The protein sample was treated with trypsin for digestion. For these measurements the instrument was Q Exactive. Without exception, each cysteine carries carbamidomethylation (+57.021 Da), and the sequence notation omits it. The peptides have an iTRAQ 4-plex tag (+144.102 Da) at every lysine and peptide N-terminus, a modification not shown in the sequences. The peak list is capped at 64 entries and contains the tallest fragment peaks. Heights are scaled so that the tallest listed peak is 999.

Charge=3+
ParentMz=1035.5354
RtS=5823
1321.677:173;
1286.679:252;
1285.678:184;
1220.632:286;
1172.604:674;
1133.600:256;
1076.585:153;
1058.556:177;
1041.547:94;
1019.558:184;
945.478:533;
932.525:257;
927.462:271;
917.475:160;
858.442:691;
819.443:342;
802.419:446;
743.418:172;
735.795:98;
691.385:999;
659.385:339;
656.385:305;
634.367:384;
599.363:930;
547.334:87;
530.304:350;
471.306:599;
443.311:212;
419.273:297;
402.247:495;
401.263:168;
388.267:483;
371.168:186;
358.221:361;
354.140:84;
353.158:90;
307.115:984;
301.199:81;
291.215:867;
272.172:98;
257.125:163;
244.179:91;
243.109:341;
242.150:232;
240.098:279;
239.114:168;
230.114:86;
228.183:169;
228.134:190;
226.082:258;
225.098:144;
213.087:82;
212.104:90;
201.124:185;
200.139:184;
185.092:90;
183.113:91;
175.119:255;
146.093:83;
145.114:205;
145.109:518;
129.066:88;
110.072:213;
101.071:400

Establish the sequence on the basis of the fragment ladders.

The precursor sits at m/z 1035.5354 with charge 3+, so the neutral mass is 3103.584 Da.

The y series is read from the C-terminus and starts from water plus a proton (19.018):
y1 291.215: +272.197 = K(+144.10)
y2 419.273: +128.058 = Q
y3 547.334: +128.061 = Q
y4 634.367: +87.033 = S
y5 691.385: +57.018 = G
y6 819.443: +128.058 = Q
y7 932.525: +113.082 = L/I
y8 1019.558: +87.033 = S
y9 1076.585: +57.027 = G
y10 1133.600: +57.015 = G
y11 1220.632: +87.032 = S
y12 1321.677: +101.045 = T
Taking the last y ion from MH+ leaves 1782.91 = a gap that this step does not resolve

b ions in order from the N-terminus, measured from a proton (1.007):
b1 244.179: +243.172 = V with the terminal +144.10
b2 301.199: +57.020 = G
b3 358.221: +57.022 = G
b4 471.306: +113.085 = L/I
b5 599.363: +128.057 = Q
b6 656.385: +57.022 = G
b7 743.418: +87.033 = S
b8 858.442: +115.024 = D
b9 945.478: +87.036 = S
b10 1058.556: +113.078 = L/I
b11 1172.604: +114.048 = N
b12 1285.678: +113.074 = L/I

Given the precursor mass, the b ion at 1285.678 and the y ion at 1321.677 break bonds that are 498.24 apart: a gap that this step does not resolve

Together the steps give VGGLQGSDSLNL<gap 498.24>TSGGSLQGSQQK, with each open stretch written as its mass. Any L could be I.

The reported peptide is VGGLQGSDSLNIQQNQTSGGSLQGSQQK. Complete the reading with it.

498.24: QQNQ, 498.219 by calculation
The whole peptide comes to 3103.574 Da, against 3103.584 measured.

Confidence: very high, 99%
Fragment matches: 291.215 = y1 +K, 419.273 = y2 +Q, 547.334 = y3 +Q, 634.367 = y4 +S, 691.385 = y5 +G, 819.443 = y6 +Q, 932.525 = y7 +L, 1019.558 = y8 +S, 1076.585 = y9 +G, 1133.600 = y10 +G, 1220.632 = y11 +S, 1321.677 = y12 +T, 244.179 = b1 +V, 301.199 = b2 +G, 358.221 = b3 +G, 471.306 = b4 +L, 599.363 = b5 +Q, 656.385 = b6 +G, 743.418 = b7 +S, 858.442 = b8 +D, 945.478 = b9 +S, 1058.556 = b10 +L, 1172.604 = b11 +N, 1285.678 = b12 +I, 401.263 = y2-H2O, 402.247 = y2-NH3, 530.304 = y3-NH3, 802.419 = y6-NH3, 927.462 = b9-H2O, 1041.547 = b10-NH3, 443.311 = a4, 917.475 = a9, 183.113 = int. SL-H2O, 200.139 = int. LN-CO, 201.124 = int. SL, 212.104 = int. QT-H2O, 228.134 = int. LN, 230.114 = int. QT, 242.150 = int. LQ, 243.109 = int. QN, 257.125 = int. QQ, 371.168 = int. QQN, 101.071 = imm. Q, 145.109 = whole tag, 1286.679 = b12 iso1